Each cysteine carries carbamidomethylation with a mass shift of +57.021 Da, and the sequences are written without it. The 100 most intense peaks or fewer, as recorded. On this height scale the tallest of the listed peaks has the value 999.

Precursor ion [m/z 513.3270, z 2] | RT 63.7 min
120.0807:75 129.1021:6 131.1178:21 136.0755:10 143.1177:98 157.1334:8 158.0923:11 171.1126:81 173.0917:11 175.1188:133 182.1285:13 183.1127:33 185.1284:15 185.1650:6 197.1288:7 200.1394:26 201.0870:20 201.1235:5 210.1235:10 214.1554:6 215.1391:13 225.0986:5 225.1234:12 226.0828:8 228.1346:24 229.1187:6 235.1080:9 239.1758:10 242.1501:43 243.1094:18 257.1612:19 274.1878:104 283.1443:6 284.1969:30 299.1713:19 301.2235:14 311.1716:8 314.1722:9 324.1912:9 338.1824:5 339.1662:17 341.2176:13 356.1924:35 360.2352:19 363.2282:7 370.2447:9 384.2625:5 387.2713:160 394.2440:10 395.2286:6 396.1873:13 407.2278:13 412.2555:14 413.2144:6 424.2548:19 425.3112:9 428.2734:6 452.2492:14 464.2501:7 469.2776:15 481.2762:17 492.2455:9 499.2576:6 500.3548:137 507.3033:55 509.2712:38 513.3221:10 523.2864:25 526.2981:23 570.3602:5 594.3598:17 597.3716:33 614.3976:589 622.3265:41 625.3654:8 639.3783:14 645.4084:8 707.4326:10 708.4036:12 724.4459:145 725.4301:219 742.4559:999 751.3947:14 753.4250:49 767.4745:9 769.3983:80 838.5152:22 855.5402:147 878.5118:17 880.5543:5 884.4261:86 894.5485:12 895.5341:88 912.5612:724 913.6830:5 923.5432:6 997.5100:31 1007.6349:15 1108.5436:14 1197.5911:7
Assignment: LGIQNLIVR
Reliability: 0.99
Lower-ranked matches: none
Mass error: +0.1 ppm
Matched intensity: 77%
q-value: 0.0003
Order not shown by the fragments: none
Peak labels:
y1 175.1188
y2 274.1878
y3 387.2713
y4 500.3548
y5 614.3976
y6 742.4559
y7 855.5402
y7(2+) 428.2734
y8 912.5612
b2 171.1126
b3 284.1969
b4 412.2555
b5 526.2981
b6 639.3783
y1-NH3 158.0923
y2-NH3 257.1612
y3-NH3 370.2447
y5-NH3 597.3716
y6-NH3 725.4301
y7-NH3 838.5152
y8-NH3 895.5341
b4-H2O 394.2440
b4-NH3 395.2286
b5-NH3 509.2712
a2 143.1177
a4 384.2625
NL-CO internal 200.1394
IQ-CO internal 214.1554
NL internal 228.1346
IQ internal 242.1501
QN internal 243.1094
GIQ internal 299.1713
NLI internal 341.2176
IQN internal 356.1924
GIQN internal 413.2144
IQNL internal 469.2776

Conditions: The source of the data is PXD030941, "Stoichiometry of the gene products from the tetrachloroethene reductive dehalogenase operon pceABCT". The proteins were cleaved with trypsin. The instrument in this experiment was Orbitrap Exploris 480.